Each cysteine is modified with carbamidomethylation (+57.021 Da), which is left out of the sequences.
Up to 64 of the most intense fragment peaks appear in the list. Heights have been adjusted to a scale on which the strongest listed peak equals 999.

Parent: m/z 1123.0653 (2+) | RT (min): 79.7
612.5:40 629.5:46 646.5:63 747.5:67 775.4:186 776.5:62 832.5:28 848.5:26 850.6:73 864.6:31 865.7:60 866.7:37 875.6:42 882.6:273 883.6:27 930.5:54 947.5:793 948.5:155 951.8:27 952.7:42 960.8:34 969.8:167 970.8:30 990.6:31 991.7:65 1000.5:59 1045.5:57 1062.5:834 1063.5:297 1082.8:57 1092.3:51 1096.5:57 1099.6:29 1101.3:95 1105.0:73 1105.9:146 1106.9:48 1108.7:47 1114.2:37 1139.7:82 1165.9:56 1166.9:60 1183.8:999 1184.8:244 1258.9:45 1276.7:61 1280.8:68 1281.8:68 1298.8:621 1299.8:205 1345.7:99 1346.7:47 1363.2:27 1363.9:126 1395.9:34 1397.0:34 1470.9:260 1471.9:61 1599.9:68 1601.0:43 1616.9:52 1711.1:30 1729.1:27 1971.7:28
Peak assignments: y11 1183.8, b9 1062.5, b8 947.5, y12 1298.8, b9+i 1063.5, y8 882.6, y14 1470.9, y11+i 1184.8, y12+i 1299.8, b6 775.4, y9 969.8, b8+i 948.5, b12 1363.9, b12-18 1345.7, y15 1599.9, y12-17 1281.8, y12-18 1280.8, a6 747.5, b5 646.5, b6+i 776.5, b11 1276.7, y14+i 1471.9, y8-17 865.7, b9-17 1045.5, y10 1082.8, y11-18 1165.9, b8-17 930.5, b15 1616.9, y15+i 1601.0, y9-17 952.7, y5-17 612.5, y8-17+i 866.7, precursor-18(2+) 1114.2, y13-18 1395.9, y8-18 864.6, y9+i 970.8, y16-18 1711.1, b7 832.5, y16 1729.1, y8+i 883.6
Assignment: VFNREEGDDTLSPGVNQLVR, confident, 99%
PTMs: none
Cleavages seen: 10 of 19
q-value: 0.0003
From protein: DNA-directed RNA polymerase subunit beta (rpoB, A6QEJ4)
Residues: 891-910

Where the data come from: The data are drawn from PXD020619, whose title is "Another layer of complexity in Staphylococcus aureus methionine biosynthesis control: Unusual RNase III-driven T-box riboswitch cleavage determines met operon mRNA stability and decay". Species sampled: Staphylococcus aureus subsp. aureus str. Newman. The digesting enzyme was trypsin. Ions fragmented via CID. Expect fragment mass errors of up to 0.5 m/z.